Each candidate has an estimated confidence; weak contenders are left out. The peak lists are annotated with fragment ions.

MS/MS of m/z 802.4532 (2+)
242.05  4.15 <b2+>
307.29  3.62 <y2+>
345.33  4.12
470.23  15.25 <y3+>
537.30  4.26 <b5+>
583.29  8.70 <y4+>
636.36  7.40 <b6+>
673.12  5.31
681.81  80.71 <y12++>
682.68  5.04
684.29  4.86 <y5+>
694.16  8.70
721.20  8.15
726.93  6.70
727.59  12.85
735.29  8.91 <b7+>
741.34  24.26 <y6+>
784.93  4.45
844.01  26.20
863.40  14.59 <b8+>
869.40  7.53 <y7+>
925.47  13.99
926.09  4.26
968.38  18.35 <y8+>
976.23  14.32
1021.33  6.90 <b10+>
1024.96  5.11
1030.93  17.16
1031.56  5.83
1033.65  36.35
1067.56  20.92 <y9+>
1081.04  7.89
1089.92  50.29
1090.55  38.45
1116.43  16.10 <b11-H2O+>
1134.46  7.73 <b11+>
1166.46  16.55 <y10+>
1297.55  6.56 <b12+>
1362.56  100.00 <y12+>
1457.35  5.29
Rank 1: IQPVVVVQGTIYC[Carbamidomethyl]K (prob. 0.99)
Modifications: carbamidomethylation on C13
Elemental formula: C73H122N18O20S
Calculated mass: 1602.8803 Da
Precursor error: +7.2 ppm
Share of listed intensity explained: 57%
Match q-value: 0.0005
Protein's organism: Oryza sativa
Stretches of unproven order: I1-Q2, P3-V4, C13-K14

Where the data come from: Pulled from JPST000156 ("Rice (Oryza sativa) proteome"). Sample source (organism): Oryza sativa. Conditions of this sample: material: undifferentiated cultured cells; extract: tryptic digest; fraction: IEF fraction 5. Cleaved with trypsin. The instrument used was LTQ Orbitrap. Expect fragment mass errors of up to 0.5 m/z.